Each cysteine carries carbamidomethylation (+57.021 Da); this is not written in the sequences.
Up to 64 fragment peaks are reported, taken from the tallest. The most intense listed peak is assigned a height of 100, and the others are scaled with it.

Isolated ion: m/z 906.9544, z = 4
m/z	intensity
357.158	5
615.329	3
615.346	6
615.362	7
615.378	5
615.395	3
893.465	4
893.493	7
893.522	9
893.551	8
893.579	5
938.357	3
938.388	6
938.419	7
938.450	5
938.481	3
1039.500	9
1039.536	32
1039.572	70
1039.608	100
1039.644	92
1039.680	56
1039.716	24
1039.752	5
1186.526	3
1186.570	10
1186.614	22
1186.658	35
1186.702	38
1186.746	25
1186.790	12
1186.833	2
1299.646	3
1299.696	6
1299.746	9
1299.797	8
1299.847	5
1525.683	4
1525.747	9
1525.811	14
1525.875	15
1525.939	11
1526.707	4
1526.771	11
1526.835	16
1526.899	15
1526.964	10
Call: LENLGAGDQGIM[Oxidation]FGYATDETPELFPLTLLFAHK
ID confidence: 60%
Matched peaks:
* 615.362 = y5
* 938.419 = b10-NH3
* 1039.644 = y9
* 1186.702 = y10
* 1299.797 = y11
* 1525.875 = y13

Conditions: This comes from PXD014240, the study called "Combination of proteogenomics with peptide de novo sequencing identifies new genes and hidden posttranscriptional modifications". Organism of origin: Sordaria macrospora. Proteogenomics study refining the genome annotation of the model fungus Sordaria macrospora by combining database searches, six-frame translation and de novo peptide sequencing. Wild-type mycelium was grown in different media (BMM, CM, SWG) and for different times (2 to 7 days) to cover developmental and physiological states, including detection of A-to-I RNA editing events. Experimental condition: strain: R19027 (wild type); genotype: wild type; genome: PRJNA391581; material: mycelium; time: 7 days; medium: BMM liquid medium; method: trypsin digestion, pH 8. The proteins had been digested by trypsin.